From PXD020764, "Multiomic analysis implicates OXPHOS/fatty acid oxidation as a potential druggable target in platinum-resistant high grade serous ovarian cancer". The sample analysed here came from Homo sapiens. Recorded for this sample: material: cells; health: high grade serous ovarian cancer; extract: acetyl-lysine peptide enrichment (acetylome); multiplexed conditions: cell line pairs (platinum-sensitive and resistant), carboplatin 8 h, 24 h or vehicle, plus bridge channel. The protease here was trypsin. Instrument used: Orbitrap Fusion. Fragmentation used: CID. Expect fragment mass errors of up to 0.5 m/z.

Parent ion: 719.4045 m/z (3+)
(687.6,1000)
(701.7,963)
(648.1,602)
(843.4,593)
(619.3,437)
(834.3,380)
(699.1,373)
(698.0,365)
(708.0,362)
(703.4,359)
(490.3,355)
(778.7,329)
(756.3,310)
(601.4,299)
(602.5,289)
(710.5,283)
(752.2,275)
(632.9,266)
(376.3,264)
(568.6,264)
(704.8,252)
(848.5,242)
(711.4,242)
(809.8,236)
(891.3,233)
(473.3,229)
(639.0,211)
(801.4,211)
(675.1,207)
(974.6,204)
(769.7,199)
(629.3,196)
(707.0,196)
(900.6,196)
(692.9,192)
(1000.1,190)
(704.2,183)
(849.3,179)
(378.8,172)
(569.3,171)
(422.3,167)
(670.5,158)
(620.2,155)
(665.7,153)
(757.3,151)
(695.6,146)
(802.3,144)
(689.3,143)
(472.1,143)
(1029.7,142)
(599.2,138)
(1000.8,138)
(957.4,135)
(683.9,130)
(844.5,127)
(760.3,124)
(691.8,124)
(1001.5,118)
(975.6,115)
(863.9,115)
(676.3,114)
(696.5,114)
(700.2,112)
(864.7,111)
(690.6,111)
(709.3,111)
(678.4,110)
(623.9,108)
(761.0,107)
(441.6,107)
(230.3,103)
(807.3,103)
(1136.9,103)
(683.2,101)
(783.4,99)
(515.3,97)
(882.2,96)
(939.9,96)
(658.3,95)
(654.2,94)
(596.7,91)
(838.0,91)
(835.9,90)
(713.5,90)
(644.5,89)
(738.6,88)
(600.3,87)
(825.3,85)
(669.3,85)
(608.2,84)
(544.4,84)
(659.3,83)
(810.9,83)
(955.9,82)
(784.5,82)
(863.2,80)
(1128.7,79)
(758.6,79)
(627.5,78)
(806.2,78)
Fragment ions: y1 +K(+229.16) 376.3, y2 +N 490.3, y3 +E 619.3, y4 +H 756.3, y5 +S 843.4, y7++ +SV 515.3, y10++ +VGK(+42.01) 678.4, y12++ +IS 778.7, b5 801.4, b6 +V 900.6, b7 +G 957.4, b13++ 834.3, y2-NH3 473.3, b5-H2O 783.4, b3 or y3-H2O 601.4, y3 isotope 620.2, y4 isotope 757.3, y5 isotope 844.5
Top hit: (+229.16)-ELEISVGK(+42.01)SVSHENK(+229.16) [confident]
Formula: C88[13C]8H160N22[15N]2O31
Calculated monoisotopic mass: 2155.1890 Da
Mass error: +1.2 ppm
Intensity explained: 23%
Protein: Histone acetyltransferase KAT6A (KAT6A, Q92794)
Position in protein: 808-822
Observed mass: 2155.192 Da